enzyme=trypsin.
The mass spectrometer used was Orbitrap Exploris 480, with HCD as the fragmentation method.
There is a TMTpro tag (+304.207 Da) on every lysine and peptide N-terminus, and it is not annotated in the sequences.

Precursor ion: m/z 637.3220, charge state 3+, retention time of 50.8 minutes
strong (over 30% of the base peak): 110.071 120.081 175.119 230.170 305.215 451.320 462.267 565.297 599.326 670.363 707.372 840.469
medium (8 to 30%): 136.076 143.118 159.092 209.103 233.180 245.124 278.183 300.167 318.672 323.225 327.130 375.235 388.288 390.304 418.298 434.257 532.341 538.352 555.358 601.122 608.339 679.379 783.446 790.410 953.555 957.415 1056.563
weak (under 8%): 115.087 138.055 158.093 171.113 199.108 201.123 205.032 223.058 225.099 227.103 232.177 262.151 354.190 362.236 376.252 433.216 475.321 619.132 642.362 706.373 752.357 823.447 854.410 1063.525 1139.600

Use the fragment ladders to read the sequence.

Precursor m/z 637.3220, charge 3+, neutral mass 1908.944 Da.

y-ion series, C-terminus onward, starting at 19.018 (water plus a proton):
y1 175.119: +156.101 = R
y2 262.151: +87.032 = S
y3 375.235: +113.084 = L/I
y4 462.267: +87.032 = S
y5 599.326: +137.059 = H
y6 670.363: +71.037 = A
y7 783.446: +113.083 = L/I
y8 840.469: +57.023 = G
y9 953.555: +113.086 = L/I
y10 1056.563: +103.008 = C
Difference between MH+ and the last y ion: 853.39 = an unassigned stretch

b ladder (N-terminus first), start = proton (1.007):
b1 434.257: +433.250 = E with the terminal +304.21
b2 565.297: +131.040 = M
b4 707.372: +142.075 = a mass that would fit A + A
b5 854.410: +147.038 = M(+15.99)
b6 957.415: +103.005 = C

Together the steps give EM[142.075]M(ox)CLGLAHSLSR, with each open stretch written as its mass. I and L are not distinguished.

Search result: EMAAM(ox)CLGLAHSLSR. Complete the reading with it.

AA weighs 142.074, for the gap of 142.075.
Calculated mass 1908.954 Da; observed 1908.944 Da.

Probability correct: 99%
Peak identities: 175.12 [y1], 262.15 [y2], 375.24 [y3], 462.27 [y4], 599.33 [y5], 300.17 [y5++], 670.36 [y6], 783.45 [y7], 840.47 [y8], 953.56 [y9], 1056.56 [y10], 434.26 [b1], 565.30 [b2], 707.37 [b4], 854.41 [b5], 957.42 [b6], 158.09 [y1-NH3], 245.12 [y2-NH3], 823.45 [y8-NH3], 1139.60 [y11-CH4SO], 790.41 [b5-CH4SO], 1063.53 [b8-CH4SO], 608.34 [a3], 679.38 [a4], 143.12 [LG-CO internal], 171.11 [LG internal], 201.12 [SL internal], 209.10 [AH internal], 225.10 [HS internal], 110.07 [imm(H)], 305.22 [intact tag]